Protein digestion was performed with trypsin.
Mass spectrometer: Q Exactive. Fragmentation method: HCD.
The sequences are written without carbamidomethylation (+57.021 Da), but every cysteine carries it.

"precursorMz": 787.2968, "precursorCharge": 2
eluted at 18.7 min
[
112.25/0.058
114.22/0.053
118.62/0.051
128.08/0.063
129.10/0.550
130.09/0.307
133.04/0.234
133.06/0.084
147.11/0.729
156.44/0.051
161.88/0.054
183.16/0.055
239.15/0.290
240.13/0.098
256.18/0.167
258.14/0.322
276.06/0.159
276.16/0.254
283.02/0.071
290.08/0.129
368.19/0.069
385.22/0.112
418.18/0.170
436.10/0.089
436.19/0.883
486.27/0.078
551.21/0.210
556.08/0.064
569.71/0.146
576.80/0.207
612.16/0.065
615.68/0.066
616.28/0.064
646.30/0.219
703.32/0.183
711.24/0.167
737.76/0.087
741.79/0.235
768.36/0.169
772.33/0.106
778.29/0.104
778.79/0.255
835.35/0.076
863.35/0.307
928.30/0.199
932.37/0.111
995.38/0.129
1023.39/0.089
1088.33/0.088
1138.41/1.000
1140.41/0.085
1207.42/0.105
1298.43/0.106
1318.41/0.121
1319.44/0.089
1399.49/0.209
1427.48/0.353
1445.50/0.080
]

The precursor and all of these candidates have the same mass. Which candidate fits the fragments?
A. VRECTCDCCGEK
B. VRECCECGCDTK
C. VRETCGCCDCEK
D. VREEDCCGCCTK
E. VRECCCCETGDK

Which one? C, VRETCGCCDCEK.

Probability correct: 0.99
Assigned peaks:
147.11	y1
276.16	y2
436.19	y3
551.21	y4
711.24	y5
928.30	y7
1088.33	y8
1318.41	y10
737.76	y11^2
256.18	b2
385.22	b3
486.27	b4
646.30	b5
703.32	b6
863.35	b7
1023.39	b8
1138.41	b9
569.71	b9^2
1298.43	b10
1427.48	b11
129.10	y1-18
130.09	y1-17
258.14	y2-18
418.18	y3-18
239.15	b2-17
368.19	b3-17
835.35	a7
995.38	a8
1399.49	a11
778.29	precursor-18^2
778.79	precursor-17^2
276.06	internal-CD
290.08	internal-CE
436.10	internal-CCD
133.04	imm C(cam)